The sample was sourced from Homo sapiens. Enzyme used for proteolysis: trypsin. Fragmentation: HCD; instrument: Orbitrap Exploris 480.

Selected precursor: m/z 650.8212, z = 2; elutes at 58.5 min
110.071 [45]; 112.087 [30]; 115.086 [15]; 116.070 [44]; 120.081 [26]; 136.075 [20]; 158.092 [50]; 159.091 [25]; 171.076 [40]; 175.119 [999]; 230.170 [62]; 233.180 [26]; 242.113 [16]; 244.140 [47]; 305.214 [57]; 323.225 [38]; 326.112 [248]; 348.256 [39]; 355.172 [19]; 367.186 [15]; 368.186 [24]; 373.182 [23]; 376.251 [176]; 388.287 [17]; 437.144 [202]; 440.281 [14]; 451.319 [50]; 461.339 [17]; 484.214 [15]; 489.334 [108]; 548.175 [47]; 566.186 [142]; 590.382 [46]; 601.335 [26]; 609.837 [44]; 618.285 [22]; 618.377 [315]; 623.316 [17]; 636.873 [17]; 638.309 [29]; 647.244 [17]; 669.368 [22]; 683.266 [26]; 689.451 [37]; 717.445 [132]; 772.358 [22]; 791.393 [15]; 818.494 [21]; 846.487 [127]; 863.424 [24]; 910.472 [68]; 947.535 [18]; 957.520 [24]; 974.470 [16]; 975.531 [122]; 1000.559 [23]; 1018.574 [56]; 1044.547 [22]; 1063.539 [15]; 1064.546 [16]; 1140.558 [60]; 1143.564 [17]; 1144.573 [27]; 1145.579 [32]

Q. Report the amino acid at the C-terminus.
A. Arginine, i.e. R.

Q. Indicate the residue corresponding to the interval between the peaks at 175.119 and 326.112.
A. Measured gap 150.993 versus residue mass 150.994: a match to cysteine (C) with trioxidation.

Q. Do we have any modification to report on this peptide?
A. Yes. Modification list: a TMTpro tag on the N-terminus and trioxidation on C7.

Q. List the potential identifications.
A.
1) [TMTpro]-ALEVEEC[Trioxidation]R (probable, 90%)

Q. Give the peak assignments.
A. y1 at 175.119, y2 at 326.112, y5 at 683.266, b1 at 376.251, b2 at 489.334, b3 at 618.377, b4 at 717.445, b5 at 846.487, b6 at 975.531, y1-NH3 at 158.092, y3-H2O at 437.144, y4-H2O at 566.186, b6-H2O at 957.520, a1 at 348.256, a2 at 461.339, a3 at 590.382, a4 at 689.451, a5 at 818.494, a6 at 947.535, Imm-R-NH3 at 112.087, cleaved tag at 305.214